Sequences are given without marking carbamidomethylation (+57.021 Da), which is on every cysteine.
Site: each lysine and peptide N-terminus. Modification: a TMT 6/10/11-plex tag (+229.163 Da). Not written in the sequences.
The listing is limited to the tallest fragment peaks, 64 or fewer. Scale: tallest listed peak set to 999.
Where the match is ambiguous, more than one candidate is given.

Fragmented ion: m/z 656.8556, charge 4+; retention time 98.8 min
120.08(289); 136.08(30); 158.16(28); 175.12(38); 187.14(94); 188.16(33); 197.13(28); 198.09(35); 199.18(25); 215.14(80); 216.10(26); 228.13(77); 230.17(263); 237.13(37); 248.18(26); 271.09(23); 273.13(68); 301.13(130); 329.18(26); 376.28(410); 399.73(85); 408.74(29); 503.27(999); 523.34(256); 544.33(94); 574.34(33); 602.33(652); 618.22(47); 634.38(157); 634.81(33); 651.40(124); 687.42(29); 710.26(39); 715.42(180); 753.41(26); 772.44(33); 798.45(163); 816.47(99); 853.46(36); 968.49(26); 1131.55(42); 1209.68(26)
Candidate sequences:
1. GTDVITLLNTVHYDSDQFK	99%
Mods: only the fixed ones | Monoisotopic mass: 2623.3899 Da | Taxon: Mus musculus | Observed mass: 2623.393 Da | Order not shown by the fragments: G1-D3, L7-V11, S15-D16
Fragment annotation:
120.08: F immonium
136.08: Y immonium
187.14: IT-CO internal
197.13: IT-H2O internal
198.09: NT-H2O internal
215.14: IT internal
216.10: NT internal
228.13: LN internal
230.17: tag ion
237.13: VH internal
273.13: HY-CO internal
301.13: HY internal
329.18: LNT internal
376.28: y1+
503.27: b3+
523.34: y2+
574.34: a4+
602.33: b4+
634.38: y3-NH3+
634.81: y8++
651.40: y3+
687.42: a5+
715.42: b5+
798.45: b6-H2O+
816.47: b6+
853.46: y5+
968.49: y6+
1131.55: y7+

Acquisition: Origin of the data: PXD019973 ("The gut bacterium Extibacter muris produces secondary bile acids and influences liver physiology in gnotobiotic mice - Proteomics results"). The sample was prepared from Mus musculus. Conditions of this sample: material: liver. The digest was prepared with trypsin. Mass spectrometer used: Q Exactive HF.